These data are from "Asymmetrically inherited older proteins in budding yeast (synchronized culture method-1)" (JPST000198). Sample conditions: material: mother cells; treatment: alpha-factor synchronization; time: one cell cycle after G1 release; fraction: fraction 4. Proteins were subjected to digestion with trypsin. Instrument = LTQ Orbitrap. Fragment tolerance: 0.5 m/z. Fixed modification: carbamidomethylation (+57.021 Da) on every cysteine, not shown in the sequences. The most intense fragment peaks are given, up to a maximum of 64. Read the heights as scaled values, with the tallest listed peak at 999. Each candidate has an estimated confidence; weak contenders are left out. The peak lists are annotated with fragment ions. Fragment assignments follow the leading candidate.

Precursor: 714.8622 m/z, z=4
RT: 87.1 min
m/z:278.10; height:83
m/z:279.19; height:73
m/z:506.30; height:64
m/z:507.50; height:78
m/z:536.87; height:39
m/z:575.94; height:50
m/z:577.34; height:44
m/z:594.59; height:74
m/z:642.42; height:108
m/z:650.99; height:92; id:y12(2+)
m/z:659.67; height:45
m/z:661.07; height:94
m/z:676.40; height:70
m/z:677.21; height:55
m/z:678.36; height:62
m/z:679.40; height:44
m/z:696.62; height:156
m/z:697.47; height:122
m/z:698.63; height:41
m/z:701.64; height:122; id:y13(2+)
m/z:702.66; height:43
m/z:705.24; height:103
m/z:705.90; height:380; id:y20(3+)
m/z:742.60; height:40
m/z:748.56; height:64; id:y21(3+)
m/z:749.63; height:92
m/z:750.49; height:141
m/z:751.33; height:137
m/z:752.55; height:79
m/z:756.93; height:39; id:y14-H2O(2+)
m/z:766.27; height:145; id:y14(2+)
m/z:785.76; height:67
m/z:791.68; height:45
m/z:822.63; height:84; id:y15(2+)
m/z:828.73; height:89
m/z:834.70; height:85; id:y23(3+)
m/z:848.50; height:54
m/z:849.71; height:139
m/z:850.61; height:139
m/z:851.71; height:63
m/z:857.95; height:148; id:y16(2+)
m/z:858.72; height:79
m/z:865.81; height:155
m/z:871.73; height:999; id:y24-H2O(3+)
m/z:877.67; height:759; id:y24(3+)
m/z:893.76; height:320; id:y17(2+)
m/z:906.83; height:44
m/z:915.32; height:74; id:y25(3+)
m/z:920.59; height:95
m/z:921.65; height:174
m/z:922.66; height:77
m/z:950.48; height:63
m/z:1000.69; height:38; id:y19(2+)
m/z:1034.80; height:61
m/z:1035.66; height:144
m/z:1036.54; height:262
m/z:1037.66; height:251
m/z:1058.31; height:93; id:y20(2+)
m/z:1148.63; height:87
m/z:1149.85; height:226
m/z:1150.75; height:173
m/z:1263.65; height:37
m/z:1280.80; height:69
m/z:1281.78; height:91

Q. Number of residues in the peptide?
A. 26 residues long.

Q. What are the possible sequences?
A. {"LIEEEQDTLAALETLDAGKPYHSNAK": "99%"}

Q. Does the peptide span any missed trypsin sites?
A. Count: 0.

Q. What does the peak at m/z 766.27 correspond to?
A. m/z 766.27 is y14(2+): the last 14 residues (ETLDAGKPYHSNAK), charge 2+.